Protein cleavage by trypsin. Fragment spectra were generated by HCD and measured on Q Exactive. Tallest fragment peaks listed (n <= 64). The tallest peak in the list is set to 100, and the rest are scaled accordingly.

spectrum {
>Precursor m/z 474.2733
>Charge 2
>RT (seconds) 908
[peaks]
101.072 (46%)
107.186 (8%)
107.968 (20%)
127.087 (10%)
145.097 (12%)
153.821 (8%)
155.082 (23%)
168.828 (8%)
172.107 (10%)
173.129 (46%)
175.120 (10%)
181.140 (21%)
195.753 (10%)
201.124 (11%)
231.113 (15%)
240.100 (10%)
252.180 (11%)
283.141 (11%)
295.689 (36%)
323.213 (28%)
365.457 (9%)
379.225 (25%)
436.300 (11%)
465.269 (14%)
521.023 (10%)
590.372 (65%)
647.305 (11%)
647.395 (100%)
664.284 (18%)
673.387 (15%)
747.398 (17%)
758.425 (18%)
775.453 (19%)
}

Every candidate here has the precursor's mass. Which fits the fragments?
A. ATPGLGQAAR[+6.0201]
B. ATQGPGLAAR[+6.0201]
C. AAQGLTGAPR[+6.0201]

Option: B; peptide: ATQGPGLAAR[+6.0201]. Counting the matched b and y ions gives 4 for A, 8 for B and 1 for C.

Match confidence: confident
Annotated peaks:
y1: 181.140
y2: 252.180
y3: 323.213
y4: 436.300
y6: 590.372
y6^2: 295.689
y7: 647.395
y8: 775.453
y8-NH3: 758.425
b2-H2O: 155.082
b3-H2O: 283.141
a2: 145.097
prec-H2O^2: 465.269
Imm-Q: 101.072